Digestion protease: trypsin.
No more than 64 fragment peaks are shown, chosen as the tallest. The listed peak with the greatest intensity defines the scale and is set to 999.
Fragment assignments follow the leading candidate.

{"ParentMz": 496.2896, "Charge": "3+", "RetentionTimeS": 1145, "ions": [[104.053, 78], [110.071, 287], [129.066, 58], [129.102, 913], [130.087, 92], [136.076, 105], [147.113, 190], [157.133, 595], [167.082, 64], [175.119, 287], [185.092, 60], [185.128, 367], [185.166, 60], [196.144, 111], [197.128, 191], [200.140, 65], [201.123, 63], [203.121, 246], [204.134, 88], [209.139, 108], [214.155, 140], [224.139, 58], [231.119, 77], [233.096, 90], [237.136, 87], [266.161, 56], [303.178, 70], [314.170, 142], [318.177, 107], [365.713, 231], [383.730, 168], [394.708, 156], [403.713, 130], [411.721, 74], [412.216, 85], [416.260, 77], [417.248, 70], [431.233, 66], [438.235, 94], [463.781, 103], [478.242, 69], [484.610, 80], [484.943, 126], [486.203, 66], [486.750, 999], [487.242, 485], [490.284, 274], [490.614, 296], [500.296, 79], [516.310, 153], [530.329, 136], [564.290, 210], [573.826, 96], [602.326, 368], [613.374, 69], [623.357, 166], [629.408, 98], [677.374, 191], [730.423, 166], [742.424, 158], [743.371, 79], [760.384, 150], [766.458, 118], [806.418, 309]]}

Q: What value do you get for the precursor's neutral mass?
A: 1485.847 Da, found by subtracting 1.00728 from the m/z and multiplying the difference by 3.

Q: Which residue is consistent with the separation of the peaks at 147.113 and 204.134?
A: The spacing of 57.021 matches glycine (G), whose residue mass is 57.021.

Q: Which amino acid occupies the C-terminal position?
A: Residue: lysine (K).

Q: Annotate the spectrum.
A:
- y1, 147.113
- y2, 204.134
- y3, 318.177
- y4, 417.248
- y5, 530.329
- y7, 766.458
- y7++, 383.730
- y9++, 516.310
- y10++, 573.826
- y11++, 623.357
- y1-H2O, 129.102
- y1-NH3, 130.087
- b2-H2O, 224.139
- b4-H2O, 438.235
- a2, 214.155
- parent-H2O+++, 490.284
- parent-NH3+++, 490.614
- H immonium, 110.071

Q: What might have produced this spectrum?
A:
* QIVDHKHVLVNGK (99%)

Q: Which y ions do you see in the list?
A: y1, y2, y3, y4, y5, y7, y9, y10 and y11.

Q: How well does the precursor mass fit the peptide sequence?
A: The calculated value is m/z 496.2878, and the resulting error is +3.6 ppm.